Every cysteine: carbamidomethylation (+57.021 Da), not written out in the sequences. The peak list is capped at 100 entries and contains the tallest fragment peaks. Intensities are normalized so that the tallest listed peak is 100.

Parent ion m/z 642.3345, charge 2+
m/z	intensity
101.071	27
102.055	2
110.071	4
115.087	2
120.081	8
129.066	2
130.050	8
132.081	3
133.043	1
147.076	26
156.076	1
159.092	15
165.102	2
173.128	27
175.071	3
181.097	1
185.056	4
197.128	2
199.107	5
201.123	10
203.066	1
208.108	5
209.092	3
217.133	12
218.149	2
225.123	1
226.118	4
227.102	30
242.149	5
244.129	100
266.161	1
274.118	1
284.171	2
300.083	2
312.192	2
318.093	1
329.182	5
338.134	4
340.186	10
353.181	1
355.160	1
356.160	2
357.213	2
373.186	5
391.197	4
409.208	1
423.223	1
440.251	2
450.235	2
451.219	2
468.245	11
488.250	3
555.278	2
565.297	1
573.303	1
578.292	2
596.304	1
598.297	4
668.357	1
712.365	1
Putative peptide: SLQPEIQPFPQ [very high, 99%]
PTMs: none; Theoretical neutral mass: 1282.6558 Da; Intensity explained: 74%; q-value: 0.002; Source protein: Histidine-rich glycoprotein (Hrg, Q9ESB3); Residues: 488-498; Termini: one end was not made by the enzyme
Labelled peaks:
147.076  y1
244.129  y2
391.197  y3
488.250  y4
201.123  b2
329.182  b3
555.278  b5
668.357  b6
129.066  y1-18
130.050  y1-17
226.118  y2-18
227.102  y2-17
373.186  y3-18
712.365  y6-17
409.208  b4-17
173.128  a2
242.149  internal LQ
340.186  internal PEI
355.160  internal QPE
468.245  internal LQPE
565.297  internal PEIQP
101.071  immonium Q
102.055  immonium E
120.081  immonium F

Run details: Origin (species): Mus musculus. Experimental condition: strain: CD1; material: plasma; extract: heparin-bound fraction; health: normal pancreas. Protease for the digest: trypsin. Recorded on Q Exactive.